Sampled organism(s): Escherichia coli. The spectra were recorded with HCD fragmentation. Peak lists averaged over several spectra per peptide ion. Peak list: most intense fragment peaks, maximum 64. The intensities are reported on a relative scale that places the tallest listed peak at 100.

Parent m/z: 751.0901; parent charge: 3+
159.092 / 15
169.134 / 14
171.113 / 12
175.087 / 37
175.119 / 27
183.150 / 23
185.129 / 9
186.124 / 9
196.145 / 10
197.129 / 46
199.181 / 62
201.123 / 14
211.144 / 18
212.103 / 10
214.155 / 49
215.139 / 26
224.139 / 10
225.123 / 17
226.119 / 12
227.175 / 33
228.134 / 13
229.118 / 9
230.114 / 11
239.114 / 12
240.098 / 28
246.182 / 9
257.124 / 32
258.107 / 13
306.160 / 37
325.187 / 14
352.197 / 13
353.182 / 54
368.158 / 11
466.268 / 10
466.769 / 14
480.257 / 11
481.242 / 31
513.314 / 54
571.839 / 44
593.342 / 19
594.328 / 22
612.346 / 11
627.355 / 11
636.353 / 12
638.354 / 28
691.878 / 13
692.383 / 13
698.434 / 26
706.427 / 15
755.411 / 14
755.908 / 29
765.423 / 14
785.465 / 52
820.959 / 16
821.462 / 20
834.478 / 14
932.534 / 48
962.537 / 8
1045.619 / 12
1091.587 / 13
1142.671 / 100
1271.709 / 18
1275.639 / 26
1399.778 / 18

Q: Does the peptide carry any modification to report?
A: No reportable modification.

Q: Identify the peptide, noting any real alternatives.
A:
* QIQQLLQQEPLFSGKPQLR - near certain, 99%

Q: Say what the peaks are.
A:
  1142.671 y10
  199.181 LL-28 internal
  513.314 y4
  353.182 b3-17
  785.465 y7
  214.155 a2
  932.534 y8
  571.839 y10(2+)
  227.175 LL internal
  257.124 QQ internal
  481.242 b4-17
  755.908 y13-17(2+)
  240.098 QE-18 internal
  175.119 y1
  698.434 y6
  183.150 PL-28 internal
  594.328 b5-17
  821.462 y14(2+) M+1
  593.342 b5-18
  211.144 PL internal
  1271.709 y11
  1399.778 y12
  225.123 b2-17
  820.959 y14(2+)
  706.427 b6-18
  466.769 y8(2+)
  755.411 y13-18(2+)
  834.478 b7-18
  258.107 QE internal
  692.383 y12-17(2+) M+1
  691.878 y12-17(2+)
  352.197 b3-18
  1091.587 b9-18
  1045.619 y9
  636.353 y11(2+)
  226.119 PQ internal
  480.257 b4-18
  627.355 y11-18(2+)
  230.114 QE-28 internal
  224.139 b2-18
  186.124 GK internal
  962.537 b8-18

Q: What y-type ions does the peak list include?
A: y1, y4, y6, y7, y8, y9, y10, y11, y12 and y14.

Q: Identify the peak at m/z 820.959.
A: That peak, m/z 820.959, is y14(2+): the last 14 residues (LQQEPLFSGKPQLR), charge 2+.

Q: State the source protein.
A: Flagellar assembly protein FliH (fliH, P31068), residues 146 to 164.

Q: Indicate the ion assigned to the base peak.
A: m/z 1142.671 is due to y10, that is, the last 10 residues (PLFSGKPQLR), charge 1+.